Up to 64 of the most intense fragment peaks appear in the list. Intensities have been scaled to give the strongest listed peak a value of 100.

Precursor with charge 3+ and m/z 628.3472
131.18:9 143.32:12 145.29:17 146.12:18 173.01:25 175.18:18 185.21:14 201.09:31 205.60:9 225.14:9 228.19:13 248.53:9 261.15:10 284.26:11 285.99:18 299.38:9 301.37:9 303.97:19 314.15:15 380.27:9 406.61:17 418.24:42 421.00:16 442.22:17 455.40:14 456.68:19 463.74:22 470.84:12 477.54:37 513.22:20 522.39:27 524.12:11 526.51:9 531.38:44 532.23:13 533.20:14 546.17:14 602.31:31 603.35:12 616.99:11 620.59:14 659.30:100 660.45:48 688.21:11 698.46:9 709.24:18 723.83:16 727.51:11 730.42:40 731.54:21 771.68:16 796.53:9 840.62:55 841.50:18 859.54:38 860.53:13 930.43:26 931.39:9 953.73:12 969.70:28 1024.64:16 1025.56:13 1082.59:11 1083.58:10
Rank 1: [+57.0215]-LKELEGLLAEAGALNER 45%
Fragment annotation:
131.18 9 ?
143.32 12 ?
145.29 17 ?
146.12 18 ?
173.01 25 ?
175.18 18 y1
185.21 14 ?
201.09 31 ?
205.60 9 ?
225.14 9 ?
228.19 13 ?
248.53 9 ?
261.15 10 ?
284.26 11 ?
285.99 18 ?
299.38 9 b2
301.37 9 ?
303.97 19 ?
314.15 15 ?
380.27 9 ?
406.61 17 ?
418.24 42 y3
421.00 16 b7++
442.22 17 ?
455.40 14 ?
456.68 19 ?
463.74 22 ?
470.84 12 ?
477.54 37 b8++
513.22 20 ?
522.39 27 y10++
524.12 11 ?
526.51 9 ?
531.38 44 y4
532.23 13 y4 13C
533.20 14 ?
546.17 14 ?
602.31 31 y5
603.35 12 y5 13C
616.99 11 ?
620.59 14 ?
659.30 100 y6
660.45 48 y6 13C
688.21 11 ?
698.46 9 ?
709.24 18 ?
723.83 16 ?
727.51 11 b6
730.42 40 y7
731.54 21 y7 13C
771.68 16 ?
796.53 9 ?
840.62 55 b7
841.50 18 b7 13C
859.54 38 y8
860.53 13 y8 13C
930.43 26 y9
931.39 9 y9 13C
953.73 12 b8
969.70 28 ?
1024.64 16 b9
1025.56 13 b9 13C
1082.59 11 ?
1083.58 10 ?

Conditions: Sample from Methylorubrum extorquens PA1. The protease used was trypsin. Instrument = Orbitrap Fusion; fragmentation = HCD. Fragment tolerance: 0.5 m/z.